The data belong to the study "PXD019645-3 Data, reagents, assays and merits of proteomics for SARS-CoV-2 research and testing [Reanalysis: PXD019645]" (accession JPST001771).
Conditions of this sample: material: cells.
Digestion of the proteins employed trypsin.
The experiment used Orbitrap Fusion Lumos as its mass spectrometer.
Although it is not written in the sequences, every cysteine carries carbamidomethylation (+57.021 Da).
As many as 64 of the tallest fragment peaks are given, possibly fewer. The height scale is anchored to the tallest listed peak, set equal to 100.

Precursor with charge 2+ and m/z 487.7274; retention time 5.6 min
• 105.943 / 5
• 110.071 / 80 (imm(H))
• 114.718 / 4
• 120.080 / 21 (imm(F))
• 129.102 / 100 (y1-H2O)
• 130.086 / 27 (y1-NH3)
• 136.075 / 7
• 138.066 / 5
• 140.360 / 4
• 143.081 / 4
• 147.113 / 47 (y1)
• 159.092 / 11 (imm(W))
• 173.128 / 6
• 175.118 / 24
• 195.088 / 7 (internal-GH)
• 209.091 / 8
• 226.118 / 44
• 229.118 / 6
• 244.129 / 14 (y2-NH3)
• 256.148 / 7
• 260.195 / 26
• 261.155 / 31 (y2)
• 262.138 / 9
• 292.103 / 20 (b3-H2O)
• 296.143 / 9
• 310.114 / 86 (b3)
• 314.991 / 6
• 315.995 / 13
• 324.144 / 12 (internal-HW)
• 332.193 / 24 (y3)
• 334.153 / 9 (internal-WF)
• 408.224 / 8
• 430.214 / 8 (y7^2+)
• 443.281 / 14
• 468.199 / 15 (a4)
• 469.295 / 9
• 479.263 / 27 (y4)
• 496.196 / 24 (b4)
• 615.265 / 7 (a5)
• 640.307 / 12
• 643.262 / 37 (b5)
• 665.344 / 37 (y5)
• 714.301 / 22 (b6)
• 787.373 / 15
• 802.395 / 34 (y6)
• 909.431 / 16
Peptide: DGHWFANK
Match probability: 99%
Close rivals: none
Mods: none
Chemical formula: C45H59N13O12
Monoisotopic mass: 973.4406 Da
Precursor error: -0.4 ppm
Share of listed intensity explained: 73%
Neutral mass: 973.440 Da